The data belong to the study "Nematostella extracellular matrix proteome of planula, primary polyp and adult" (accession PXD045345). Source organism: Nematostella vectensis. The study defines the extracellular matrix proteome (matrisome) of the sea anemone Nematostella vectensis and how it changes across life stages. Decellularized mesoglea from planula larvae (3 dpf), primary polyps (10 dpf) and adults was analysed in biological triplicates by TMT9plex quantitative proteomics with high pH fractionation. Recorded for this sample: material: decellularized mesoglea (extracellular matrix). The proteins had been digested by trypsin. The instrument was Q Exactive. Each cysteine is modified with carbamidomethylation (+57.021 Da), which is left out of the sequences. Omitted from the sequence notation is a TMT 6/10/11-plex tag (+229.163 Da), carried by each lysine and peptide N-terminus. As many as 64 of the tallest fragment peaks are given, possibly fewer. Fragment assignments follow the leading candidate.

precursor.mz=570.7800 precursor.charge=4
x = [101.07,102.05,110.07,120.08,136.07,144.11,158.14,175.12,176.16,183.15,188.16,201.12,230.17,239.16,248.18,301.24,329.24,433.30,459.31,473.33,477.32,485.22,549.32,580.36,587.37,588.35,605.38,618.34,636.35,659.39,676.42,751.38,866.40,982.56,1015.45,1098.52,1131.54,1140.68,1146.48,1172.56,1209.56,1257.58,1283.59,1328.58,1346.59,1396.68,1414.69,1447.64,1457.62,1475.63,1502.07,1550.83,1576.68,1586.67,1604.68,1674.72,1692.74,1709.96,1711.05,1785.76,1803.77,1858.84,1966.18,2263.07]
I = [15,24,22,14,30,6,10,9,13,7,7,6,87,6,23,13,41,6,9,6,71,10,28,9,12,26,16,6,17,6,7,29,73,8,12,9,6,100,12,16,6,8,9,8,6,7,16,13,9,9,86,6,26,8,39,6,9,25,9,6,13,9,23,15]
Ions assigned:
477.32 → y(2)
239.16 → y(2)++
605.38 → y(3)
676.42 → y(4)
1414.69 → y(10)
329.24 → b(1)
549.32 → b(3)
636.35 → b(4)
751.38 → b(5)
866.40 → b(6)
1146.48 → b(8)
1346.59 → b(10)
1475.63 → b(11)
1604.68 → b(12)
1803.77 → b(14)
459.31 → y(2)-H2O
587.37 → y(3)-H2O
588.35 → y(3)-NH3
659.39 → y(4)-NH3
1283.59 → y(9)-H2O
1396.68 → y(10)-H2O
618.34 → b(4)-H2O
1328.58 → b(10)-H2O
1457.62 → b(11)-H2O
1586.67 → b(12)-H2O
1785.76 → b(14)-H2O
301.24 → a(1)
1447.64 → a(11)
1576.68 → a(12)
201.12 → internal-LS
101.07 → imm. Q
102.05 → imm. E
136.07 → imm. Y
230.17 → tag ion
Proposed sequence: VYGSDDIELSEEAQTK + a potassium ion in place of a proton (+37.956 Da) (site open)
How sure: 90%
Also possible: none in contention
Source protein: C-1-tetrahydrofolate synthase, cytoplasmic (NEMVEDRAFT_v1g158170, A7RG51)
Location: 835-850